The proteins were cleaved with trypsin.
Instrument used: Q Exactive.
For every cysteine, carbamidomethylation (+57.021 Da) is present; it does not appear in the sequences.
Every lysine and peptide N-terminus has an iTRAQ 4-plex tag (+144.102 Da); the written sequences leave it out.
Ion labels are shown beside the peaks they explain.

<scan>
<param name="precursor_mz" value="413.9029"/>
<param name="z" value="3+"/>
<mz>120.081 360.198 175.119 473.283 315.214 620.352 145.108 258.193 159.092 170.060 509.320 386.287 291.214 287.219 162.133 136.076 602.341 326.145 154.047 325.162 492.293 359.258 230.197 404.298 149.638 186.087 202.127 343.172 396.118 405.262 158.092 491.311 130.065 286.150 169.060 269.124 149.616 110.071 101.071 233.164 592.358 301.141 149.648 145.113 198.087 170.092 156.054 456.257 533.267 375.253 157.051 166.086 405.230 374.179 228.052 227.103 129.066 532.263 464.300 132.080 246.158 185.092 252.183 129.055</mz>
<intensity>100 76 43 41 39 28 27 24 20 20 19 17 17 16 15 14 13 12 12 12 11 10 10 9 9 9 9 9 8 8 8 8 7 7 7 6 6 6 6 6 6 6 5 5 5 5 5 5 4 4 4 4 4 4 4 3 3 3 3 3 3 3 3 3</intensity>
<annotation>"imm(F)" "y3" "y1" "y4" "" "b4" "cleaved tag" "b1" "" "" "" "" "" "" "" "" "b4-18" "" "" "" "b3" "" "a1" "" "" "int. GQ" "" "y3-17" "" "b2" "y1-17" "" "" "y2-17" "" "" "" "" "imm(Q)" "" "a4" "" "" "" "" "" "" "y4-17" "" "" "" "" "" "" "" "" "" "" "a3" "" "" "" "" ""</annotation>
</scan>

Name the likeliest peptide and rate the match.
  LFSQFLGQR [almost certain]

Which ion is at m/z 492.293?
The signal at m/z 492.293 is annotated b3: the first 3 residues (LFS), charge 1+.

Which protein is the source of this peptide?
Glutathione S-transferase Mu 4 (Gstm4, Q8R5I6), residues 137 to 145.

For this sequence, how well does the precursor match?
The m/z should be 413.9037 in theory, so the error is -2.0 ppm.

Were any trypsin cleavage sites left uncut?
It has none.